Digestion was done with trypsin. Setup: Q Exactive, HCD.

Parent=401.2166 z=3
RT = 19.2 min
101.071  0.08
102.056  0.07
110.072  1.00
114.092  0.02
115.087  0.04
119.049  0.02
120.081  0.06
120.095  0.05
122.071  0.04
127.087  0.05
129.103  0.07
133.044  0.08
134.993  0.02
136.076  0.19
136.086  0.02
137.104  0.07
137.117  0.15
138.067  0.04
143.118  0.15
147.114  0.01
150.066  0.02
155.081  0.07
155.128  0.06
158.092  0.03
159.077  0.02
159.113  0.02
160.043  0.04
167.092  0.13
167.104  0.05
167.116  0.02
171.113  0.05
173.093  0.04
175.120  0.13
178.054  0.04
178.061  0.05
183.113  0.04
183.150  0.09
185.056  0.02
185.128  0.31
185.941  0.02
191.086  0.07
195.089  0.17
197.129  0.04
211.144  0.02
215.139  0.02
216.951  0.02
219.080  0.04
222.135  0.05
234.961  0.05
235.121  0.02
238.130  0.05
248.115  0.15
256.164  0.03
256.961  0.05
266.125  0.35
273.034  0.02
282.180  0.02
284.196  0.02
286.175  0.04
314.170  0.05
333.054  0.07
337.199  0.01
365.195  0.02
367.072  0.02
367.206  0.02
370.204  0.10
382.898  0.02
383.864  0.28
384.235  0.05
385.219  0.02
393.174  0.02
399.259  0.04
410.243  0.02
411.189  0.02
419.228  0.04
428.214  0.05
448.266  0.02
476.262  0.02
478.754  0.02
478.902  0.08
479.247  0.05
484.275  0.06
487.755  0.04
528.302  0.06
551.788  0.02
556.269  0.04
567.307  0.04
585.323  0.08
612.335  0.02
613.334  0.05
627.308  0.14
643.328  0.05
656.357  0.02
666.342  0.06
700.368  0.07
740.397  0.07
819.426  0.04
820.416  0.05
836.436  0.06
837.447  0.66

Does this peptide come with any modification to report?
Yes, it has a heavy SILAC label on R11.

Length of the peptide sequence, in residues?
Peptide length = 11 residues.

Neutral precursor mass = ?
1200.628 Da, i.e. (m/z − 1.00728) × 3.

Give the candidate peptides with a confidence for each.
  VAGHPLAQNER[+10.0083], 0.99

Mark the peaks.
110.072 is immonium H; 837.447 is y7; 266.125 is AGH internal; 185.128 is y1; 143.118 is a2; 627.308 is y5; 101.071 is immonium Q; 102.056 is immonium E; 740.397 is y6; 820.416 is y7-NH3; 171.113 is b2; 428.214 is y3; 314.170 is y2; 479.247 is y8-NH3++; 556.269 is y4; 819.426 is y7-H2O; 487.755 is y8++; 419.228 is y7++; 551.788 is y10++; 478.754 is y8-H2O++; 410.243 is PLAQ internal; 411.189 is y3-NH3; 167.116 is y1-H2O; 365.195 is b4; 282.180 is PLA internal; 337.199 is a4

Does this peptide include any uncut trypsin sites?
None present.

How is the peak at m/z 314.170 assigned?
Peak m/z 314.170 -> y2: the last 2 residues (ER), charge 1+.

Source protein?
Sorting nexin-3 (SNX3, O60493, Homo sapiens), residues 129 to 139.